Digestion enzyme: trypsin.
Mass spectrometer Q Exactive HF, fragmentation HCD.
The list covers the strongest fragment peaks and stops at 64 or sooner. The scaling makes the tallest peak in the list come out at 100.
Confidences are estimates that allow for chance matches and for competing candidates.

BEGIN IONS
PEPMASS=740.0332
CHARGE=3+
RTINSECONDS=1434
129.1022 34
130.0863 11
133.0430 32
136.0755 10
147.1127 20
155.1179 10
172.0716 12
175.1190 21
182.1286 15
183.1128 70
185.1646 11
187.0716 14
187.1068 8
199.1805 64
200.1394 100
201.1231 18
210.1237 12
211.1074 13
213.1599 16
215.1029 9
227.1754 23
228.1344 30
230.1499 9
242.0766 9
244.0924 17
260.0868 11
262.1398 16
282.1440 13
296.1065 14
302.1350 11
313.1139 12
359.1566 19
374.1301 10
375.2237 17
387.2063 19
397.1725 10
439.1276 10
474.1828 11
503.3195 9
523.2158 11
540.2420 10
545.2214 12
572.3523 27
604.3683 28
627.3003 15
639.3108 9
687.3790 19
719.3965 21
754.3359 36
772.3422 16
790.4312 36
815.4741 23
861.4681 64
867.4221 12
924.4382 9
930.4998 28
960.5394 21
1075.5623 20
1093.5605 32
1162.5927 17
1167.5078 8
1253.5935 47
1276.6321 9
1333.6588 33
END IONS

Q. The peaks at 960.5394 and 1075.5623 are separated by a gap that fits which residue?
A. The step is 115.0229; aspartate (D) has residue mass 115.0269 and matches it.

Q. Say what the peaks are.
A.
y(1)-H2O	129.10
y(1)-NH3	130.09
y(1)	147.11
internal-GN	172.07
internal-AD	187.07
internal-SV	187.11
a(2)	200.14
b(2)-H2O	210.12
b(2)-NH3	211.11
internal-VD	215.10
b(2)	228.13
internal-TK	230.15
internal-DGS-H2O	242.08
internal-ADG	244.09
internal-DGS	260.09
y(2)	262.14
b(3)-NH3	282.14
internal-SVD	302.14
internal-DGSV	359.16
internal-GNSD	374.13
y(3)	375.22
y(7)-NH3^2	387.21
b(4)-NH3	397.17
y(4)	503.32
b(6)-H2O	540.24
y(5)	604.37
b(7)-H2O	639.31
y(6)	719.40
b(8)-H2O	754.34
b(8)	772.34
y(7)	790.43
y(8)	861.47
b(9)-H2O	867.42
b(10)-H2O	924.44
y(9)	960.54
y(10)	1075.56
y(11)	1162.59
y(12)	1276.63
y(13)	1333.66

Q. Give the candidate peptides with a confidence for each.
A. QVADGSVDIGNSDVAADTKLDK
Estimated confidence: near certain, 99%

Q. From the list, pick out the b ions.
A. b2 and b8.

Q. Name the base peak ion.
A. Identity of m/z 200.1394: a(2) - the first 2 residues (QV), charge 1+, minus CO.

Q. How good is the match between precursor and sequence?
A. Compared with the calculated m/z (740.0326), the error amounts to +0.8 ppm.